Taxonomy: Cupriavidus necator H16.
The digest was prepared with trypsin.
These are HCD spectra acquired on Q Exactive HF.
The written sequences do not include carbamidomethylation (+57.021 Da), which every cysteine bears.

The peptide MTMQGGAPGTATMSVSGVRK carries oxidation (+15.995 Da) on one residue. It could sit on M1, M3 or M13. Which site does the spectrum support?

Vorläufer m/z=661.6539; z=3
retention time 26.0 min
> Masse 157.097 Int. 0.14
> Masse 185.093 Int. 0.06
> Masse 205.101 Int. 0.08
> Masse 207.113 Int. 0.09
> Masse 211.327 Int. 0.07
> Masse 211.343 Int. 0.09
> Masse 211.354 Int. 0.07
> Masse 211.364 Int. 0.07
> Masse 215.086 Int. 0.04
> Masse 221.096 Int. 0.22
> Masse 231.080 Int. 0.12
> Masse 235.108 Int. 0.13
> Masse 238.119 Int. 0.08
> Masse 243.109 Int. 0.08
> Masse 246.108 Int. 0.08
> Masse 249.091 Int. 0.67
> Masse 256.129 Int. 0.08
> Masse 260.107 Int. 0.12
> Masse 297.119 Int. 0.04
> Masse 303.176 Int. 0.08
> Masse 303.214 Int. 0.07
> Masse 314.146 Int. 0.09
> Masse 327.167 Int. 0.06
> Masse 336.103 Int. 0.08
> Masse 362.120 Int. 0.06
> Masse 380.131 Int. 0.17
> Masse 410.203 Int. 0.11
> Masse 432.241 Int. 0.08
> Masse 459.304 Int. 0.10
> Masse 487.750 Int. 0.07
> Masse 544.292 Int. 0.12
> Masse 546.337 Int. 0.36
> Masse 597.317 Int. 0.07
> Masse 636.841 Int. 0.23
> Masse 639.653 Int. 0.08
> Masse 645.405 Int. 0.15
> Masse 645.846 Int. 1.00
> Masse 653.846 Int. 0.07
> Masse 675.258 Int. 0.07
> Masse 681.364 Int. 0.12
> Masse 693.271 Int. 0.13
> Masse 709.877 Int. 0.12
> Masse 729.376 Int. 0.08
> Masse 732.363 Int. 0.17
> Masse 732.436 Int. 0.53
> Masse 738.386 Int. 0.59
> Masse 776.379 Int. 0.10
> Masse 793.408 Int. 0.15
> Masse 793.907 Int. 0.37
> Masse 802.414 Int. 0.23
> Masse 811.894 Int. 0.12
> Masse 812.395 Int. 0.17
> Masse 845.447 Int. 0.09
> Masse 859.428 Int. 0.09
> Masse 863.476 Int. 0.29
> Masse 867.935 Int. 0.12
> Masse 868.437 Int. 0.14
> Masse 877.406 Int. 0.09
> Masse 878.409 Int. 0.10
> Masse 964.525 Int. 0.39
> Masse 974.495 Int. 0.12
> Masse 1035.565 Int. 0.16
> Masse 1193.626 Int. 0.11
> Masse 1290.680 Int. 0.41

M1 is the site: M[Oxidation]TMQGGAPGTATMSVSGVRK. Evidence: b2 at 249.091 and y18++ at 867.935. Fits M1. Does not fit M3. Putting the modification on M1 matches b2 at 249.091, y13++ at 645.846 and y16++ at 738.386; putting it on M13 does not.

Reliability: secure
Interpreted peaks:
* 303.214 = y2 +RK
* 459.304 = y4 +GV
* 546.337 = y5 +S
* 645.405 = y6 +V
* 732.436 = y7 +S
* 863.476 = y8 +M
* 432.241 = y8++
* 964.525 = y9 +T
* 1035.565 = y10 +A
* 1193.626 = y12 +GT
* 597.317 = y12++
* 1290.680 = y13 +P
* 645.846 = y13++
* 681.364 = y14++ +A
* 709.877 = y15++ +G
* 738.386 = y16++ +G
* 802.414 = y17++ +Q
* 867.935 = y18++ +M
* 249.091 = b2 +M[Oxidation]T
* 380.131 = b3 +M
* 693.271 = b7
* 636.841 = y13-H2O++
* 729.376 = y16-H2O++
* 793.408 = y17-H2O++
* 793.907 = y17-NH3++
* 859.428 = y18-NH3++
* 185.093 = b2-CH4SO
* 231.080 = b2-H2O
* 362.120 = b3-H2O
* 675.258 = b7-H2O
* 221.096 = a2
* 157.097 = int GV
* 238.119 = int PGT-H2O
* 243.109 = int QGG
* 256.129 = int PGT
* 260.107 = int MQ
* 314.146 = int QGGA
* 327.167 = int APGT
* 868.437 = y18++ iso1